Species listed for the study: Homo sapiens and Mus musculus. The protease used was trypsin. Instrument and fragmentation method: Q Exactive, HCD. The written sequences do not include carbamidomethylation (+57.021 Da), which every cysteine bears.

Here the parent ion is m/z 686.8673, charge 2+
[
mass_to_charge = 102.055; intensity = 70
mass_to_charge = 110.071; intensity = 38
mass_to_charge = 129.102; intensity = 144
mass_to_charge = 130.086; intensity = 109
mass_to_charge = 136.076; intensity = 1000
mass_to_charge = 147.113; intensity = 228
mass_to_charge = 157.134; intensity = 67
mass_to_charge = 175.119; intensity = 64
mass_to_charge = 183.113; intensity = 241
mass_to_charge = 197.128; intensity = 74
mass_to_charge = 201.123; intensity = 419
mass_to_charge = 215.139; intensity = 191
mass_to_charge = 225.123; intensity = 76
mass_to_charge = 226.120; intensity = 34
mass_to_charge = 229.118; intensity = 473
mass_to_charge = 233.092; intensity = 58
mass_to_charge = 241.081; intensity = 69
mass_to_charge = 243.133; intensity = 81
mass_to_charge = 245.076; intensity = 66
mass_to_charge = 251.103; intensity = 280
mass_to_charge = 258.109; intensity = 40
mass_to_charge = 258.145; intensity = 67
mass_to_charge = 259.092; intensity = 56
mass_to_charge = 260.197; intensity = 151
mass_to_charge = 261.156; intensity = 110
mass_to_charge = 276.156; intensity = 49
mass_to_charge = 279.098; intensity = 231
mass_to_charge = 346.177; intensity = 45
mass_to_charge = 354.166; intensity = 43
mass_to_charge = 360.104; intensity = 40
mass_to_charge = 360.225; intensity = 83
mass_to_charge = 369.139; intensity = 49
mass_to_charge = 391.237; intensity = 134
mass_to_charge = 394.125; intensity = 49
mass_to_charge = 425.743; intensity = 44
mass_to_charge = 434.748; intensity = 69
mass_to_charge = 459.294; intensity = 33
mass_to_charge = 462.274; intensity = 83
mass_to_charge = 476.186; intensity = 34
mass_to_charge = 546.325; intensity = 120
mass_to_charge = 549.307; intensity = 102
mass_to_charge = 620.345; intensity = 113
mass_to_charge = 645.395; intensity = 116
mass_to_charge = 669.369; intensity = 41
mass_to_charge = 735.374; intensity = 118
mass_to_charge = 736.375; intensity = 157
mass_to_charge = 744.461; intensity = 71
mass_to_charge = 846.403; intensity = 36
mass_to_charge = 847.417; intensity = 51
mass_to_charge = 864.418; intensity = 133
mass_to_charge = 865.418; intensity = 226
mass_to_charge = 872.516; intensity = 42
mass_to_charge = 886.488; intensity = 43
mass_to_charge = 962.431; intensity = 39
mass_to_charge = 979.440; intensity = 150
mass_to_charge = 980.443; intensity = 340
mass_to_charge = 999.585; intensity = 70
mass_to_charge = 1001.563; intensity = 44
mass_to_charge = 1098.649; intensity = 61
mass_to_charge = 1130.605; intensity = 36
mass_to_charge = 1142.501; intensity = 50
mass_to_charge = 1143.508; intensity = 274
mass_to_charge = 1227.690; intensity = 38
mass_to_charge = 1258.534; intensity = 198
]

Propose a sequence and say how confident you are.
ELEEQVVSVVNK
Posterior probability: 99%

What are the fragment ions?
mz,ion
147.113,y1 +K
261.156,y2 +N
360.225,y3 +V
459.294,y4 +V
546.325,y5 +S
645.395,y6 +V
744.461,y7 +V
872.516,y8 +Q
1001.563,y9 +E
1130.605,y10 +E
243.133,b2 +EL
129.102,y1-18
130.086,y1-17
225.123,b2-18
354.166,b3-18
102.055,a1
215.139,a2

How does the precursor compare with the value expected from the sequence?
m/z calculated: 686.8696. Resulting error: -3.3 ppm.

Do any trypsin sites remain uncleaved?
Missed cleavages: none.